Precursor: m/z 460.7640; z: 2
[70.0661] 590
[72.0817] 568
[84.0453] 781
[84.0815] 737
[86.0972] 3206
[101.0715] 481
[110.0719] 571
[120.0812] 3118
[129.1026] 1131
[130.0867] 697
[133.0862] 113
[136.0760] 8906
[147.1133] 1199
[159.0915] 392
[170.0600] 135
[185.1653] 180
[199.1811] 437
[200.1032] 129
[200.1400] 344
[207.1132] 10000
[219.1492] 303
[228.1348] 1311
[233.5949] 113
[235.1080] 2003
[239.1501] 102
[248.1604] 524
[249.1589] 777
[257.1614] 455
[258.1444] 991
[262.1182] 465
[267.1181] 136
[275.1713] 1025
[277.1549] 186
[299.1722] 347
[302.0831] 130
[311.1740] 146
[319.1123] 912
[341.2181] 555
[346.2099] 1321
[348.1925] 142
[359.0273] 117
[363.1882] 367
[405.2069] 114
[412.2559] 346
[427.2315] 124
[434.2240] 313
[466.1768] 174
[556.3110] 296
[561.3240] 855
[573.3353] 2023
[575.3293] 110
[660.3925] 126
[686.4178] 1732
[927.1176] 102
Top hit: AYLNLAQK
Match confidence: secure
Other candidates: n/a
Modified residues: none
Molecular formula: C42H69N11O12
Monoisotopic mass: 919.5127 Da
Precursor mass error: +0.8 ppm
Intensity explained: 79%
Cleavages seen: 5 of 7
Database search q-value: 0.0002
Precursor neutral mass: 919.513 Da
Fragment matches: 147.1133 y1, 275.1713 y2, 346.2099 y3, 573.3353 y5, 686.4178 y6, 235.1080 b2, 348.1925 b3, 129.1026 y1-H2O, 130.0867 y1-NH3, 257.1614 y2-H2O, 258.1444 y2-NH3, 556.3110 y5-NH3, 207.1132 a2, 200.1032 int AQ, 200.1400 int LN-CO, 228.1348 int LN, 249.1589 int YL-CO, 277.1549 int YL, 299.1722 int NLA, 341.2181 int LNL, 412.2559 int LNLA, 427.2315 int NLAQ, 84.0453 Imm-Q-NH3, 84.0815 Imm-K-NH3, 86.0972 Imm-L/I, 101.0715 Imm-Q, 136.0760 Imm-Y
Apparently also in the isolation window: GGFVVVDTK [z=2] - 248.1604 y2, 262.1182 b3, 363.1882 y3, 561.3240 y5, 660.3925 y6

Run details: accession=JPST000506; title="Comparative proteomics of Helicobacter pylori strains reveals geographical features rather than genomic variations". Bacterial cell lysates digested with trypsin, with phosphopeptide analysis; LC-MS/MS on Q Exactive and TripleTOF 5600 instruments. Conditions of this sample: organism: Helicobacter pylori. For digestion, trypsin was used.